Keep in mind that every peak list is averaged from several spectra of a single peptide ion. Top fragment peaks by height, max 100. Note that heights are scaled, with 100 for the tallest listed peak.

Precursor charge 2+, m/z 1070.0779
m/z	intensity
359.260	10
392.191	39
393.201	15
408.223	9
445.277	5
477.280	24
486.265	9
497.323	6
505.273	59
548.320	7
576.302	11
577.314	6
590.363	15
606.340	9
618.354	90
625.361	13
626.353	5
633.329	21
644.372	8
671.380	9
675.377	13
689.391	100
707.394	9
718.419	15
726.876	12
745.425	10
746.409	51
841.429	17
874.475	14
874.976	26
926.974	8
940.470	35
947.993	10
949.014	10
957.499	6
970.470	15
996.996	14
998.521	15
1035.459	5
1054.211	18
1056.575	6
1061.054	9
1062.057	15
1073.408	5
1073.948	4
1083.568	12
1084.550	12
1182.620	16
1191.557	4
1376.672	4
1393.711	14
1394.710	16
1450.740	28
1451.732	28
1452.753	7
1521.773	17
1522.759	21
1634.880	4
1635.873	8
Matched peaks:
| m/z | ion |
|---|---|
| 359.260 | y3 |
| 625.361 | y5 |
| 841.429 | y7 |
| 970.470 | y8 |
| 1083.568 | y9 |
| 1182.620 | y10 |
| 1393.711 | y12 |
| 1450.740 | y13 |
| 1521.773 | y14 |
| 874.475 | y16(2+) |
| 947.993 | y17(2+) |
| 392.191 | b3 |
| 505.273 | b4 |
| 618.354 | b5 |
| 689.391 | b6 |
| 746.409 | b7 |
| 957.499 | b9 |
| 1056.575 | b10 |
| 940.470 | b17(2+) |
| 996.996 | b18(2+) |
| 1376.672 | y12-NH3 |
| 671.380 | b6-H2O |
| 477.280 | a4 |
| 590.363 | a5 |
| 718.419 | a7 |
| 1061.054 | prec-H2O(2+) |
| 408.223 | int FFL |
| 445.277 | int FLLA |
| 393.201 | b3 iso1 |
| 874.976 | y16(2+) iso1 |
| 1394.710 | y12 iso1 |
| 1451.732 | y13 iso1 |
| 1452.753 | y13 iso2 |
| 1522.759 | y14 iso1 |
Interpretation: PFFLLAGPNVIESEEHVLK [0.99]
Modifications: none | Molecular formula: C101H155N23O28 | Monoisotopic mass: 2138.1412 Da | Bonds covered: 14 of 18 | Residues whose order the peaks leave open: P1-F2, P8-N9, S13-E14, E15-H16

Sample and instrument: The biological source of the sample is Zea mays. Precursor fragmentation: CID.